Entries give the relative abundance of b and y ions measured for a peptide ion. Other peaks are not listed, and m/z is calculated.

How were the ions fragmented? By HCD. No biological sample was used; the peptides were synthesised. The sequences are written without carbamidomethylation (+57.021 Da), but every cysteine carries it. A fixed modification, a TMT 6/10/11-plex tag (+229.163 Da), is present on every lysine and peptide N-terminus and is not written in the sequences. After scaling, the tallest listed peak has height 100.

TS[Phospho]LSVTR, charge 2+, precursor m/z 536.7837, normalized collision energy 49
> (575.351, 11) "y(5)"
> (498.216, 2) "b(2)"
> (462.267, 11) "y(4)"
> (375.235, 7) "y(3)"
> (331.218, 18) "b(1)"
> (276.167, 16) "y(2)"
> (175.119, 100) "y(1)"

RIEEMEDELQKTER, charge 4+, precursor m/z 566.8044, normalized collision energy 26
> (754.385, 67) "y(10)^2"
> (697.366, 100) "b(13)^3"
> (688.865, 67) "y(9)^2"
> (631.300, 100) "b(8)^2"
> (624.343, 67) "y(8)^2"
> (502.309, 100) "y(6)^2"
> (379.224, 67) "b(4)^2"
> (314.703, 67) "b(3)^2"
> (175.119, 100) "y(1)"

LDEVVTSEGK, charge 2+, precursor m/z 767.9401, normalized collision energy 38
> (1192.626, 18) "y(9)"
> (1102.583, 14) "b(8)"
> (1077.599, 25) "y(8)"
> (973.540, 9) "b(7)"
> (948.556, 21) "y(7)"
> (886.508, 18) "b(6)"
> (849.488, 42) "y(6)"
> (785.461, 50) "b(5)"
> (750.419, 72) "y(5)"
> (686.392, 71) "b(4)"
> (649.372, 41) "y(4)"
> (587.324, 100) "b(3)"
> (562.340, 26) "y(3)"
> (474.782, 4) "y(7)^2"
> (458.281, 96) "b(2)"
> (433.297, 80) "y(2)"
> (376.276, 36) "y(1)"
> (343.254, 38) "b(1)"

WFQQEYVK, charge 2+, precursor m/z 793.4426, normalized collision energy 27
> (1210.609, 30) "b(7)"
> (1170.636, 51) "y(7)"
> (1111.541, 26) "b(6)"
> (1023.567, 37) "y(6)"
> (948.478, 40) "b(5)"
> (895.509, 35) "y(5)"
> (819.435, 21) "b(4)"
> (767.450, 35) "y(4)"
> (691.377, 36) "b(3)"
> (638.407, 52) "y(3)"
> (563.318, 48) "b(2)"
> (475.344, 30) "y(2)"
> (416.250, 88) "b(1)"
> (376.276, 100) "y(1)"